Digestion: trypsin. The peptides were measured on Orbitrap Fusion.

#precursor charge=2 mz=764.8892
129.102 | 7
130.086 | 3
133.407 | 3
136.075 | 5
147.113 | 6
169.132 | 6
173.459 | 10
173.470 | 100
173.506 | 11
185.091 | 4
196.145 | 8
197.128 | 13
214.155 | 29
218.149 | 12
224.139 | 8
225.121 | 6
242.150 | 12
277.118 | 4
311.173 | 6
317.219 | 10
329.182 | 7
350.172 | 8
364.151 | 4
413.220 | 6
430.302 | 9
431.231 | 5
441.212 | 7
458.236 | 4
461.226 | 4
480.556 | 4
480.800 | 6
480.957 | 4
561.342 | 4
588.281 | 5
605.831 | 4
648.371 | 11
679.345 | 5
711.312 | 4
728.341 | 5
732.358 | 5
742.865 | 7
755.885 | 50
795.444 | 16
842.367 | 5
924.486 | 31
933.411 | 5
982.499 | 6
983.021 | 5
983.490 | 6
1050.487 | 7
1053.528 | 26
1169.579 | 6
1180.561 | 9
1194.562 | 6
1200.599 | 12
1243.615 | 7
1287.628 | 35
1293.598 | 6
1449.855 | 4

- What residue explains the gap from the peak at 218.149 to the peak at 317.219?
  A difference of 99.070 is observed; it matches valine (V), residue mass 99.068.

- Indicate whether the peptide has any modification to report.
  No, nothing to report.

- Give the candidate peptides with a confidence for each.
  QLSFEEFSMLVAK
Confidence in the match: almost certain

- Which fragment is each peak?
  y1 (147.113), y2 (218.149), y3 (317.219), y4 (430.302), y5 (561.342), y6 (648.371), y7 (795.444), y8 (924.486), y9 (1053.528), y10 (1200.599), y11 (1287.628), b2 (242.150), b3 (329.182), y1-H2O (129.102), y1-NH3 (130.086), b2-H2O (224.139), b2-NH3 (225.121), b3-H2O (311.173), b4-H2O (458.236), a2 (214.155), precursor-H2O^2 (755.885), internal-FE (277.118), internal-SFE (364.151), internal-SMLV (431.231)

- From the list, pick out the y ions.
  y1, y2, y3, y4, y5, y6, y7, y8, y9, y10 and y11.

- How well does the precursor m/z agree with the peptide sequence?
  The error is -0.3 ppm relative to the theoretical m/z of 764.8894.

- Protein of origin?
  Protein S100-A9 (A0A8D1FV20), residues 151 to 163 (other genes whose proteins hold it: 2).

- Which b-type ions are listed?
  b2 and b3.